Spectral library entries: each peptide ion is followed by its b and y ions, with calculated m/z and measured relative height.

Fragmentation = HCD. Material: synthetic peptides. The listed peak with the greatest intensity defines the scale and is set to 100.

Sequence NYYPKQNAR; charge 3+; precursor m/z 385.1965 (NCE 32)
(175.119, 24.1) y1
(246.156, 7.5) y2
(278.114, 3.5) b2
(308.680, 21.6) y5^2
(357.206, 100.0) y6^2
(360.199, 20.7) y3
(438.738, 10.1) y7^2
(441.177, 1.3) b3
(488.258, 68.7) y4
(616.353, 40.5) y5
(713.405, 30.4) y6

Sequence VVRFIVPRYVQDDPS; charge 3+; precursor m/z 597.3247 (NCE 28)
(106.050, 0.2) y1
(199.144, 0.2) b2
(203.103, 28.7) y2
(308.202, 0.5) b5^2
(318.130, 1.1) y3
(355.245, 0.7) b3
(357.737, 0.6) b6^2
(433.157, 0.1) y4
(484.314, 1.2) b8^2
(502.314, 0.2) b4
(565.845, 0.5) b9^2
(615.380, 5.3) b10^2
(615.398, 5.3) b5
(679.409, 4.9) b11^2
(714.466, 1.7) b6
(736.922, 10.5) b12^2
(794.436, 100.0) b13^2
(842.962, 0.5) b14^2
(1076.501, 0.2) y9

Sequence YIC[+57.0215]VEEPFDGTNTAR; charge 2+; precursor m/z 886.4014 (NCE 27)
(175.119, 2.0) y1
(246.156, 1.8) y2
(277.155, 13.2) b2
(347.204, 1.2) y3
(437.185, 33.8) b3
(461.247, 1.9) y4
(489.736, 3.3) y9^2
(536.254, 7.9) b4
(562.294, 1.5) y5
(619.316, 17.5) y6
(665.296, 6.8) b5
(734.343, 5.4) y7
(748.328, 9.7) y13^2
(794.339, 7.8) b6
(804.870, 0.5) y14^2
(881.411, 4.2) y8
(978.464, 100.0) y9
(1038.460, 0.7) b8
(1107.506, 30.4) y10
(1153.487, 0.5) b9
(1236.549, 46.4) y11
(1335.618, 18.6) y12
(1495.648, 15.9) y13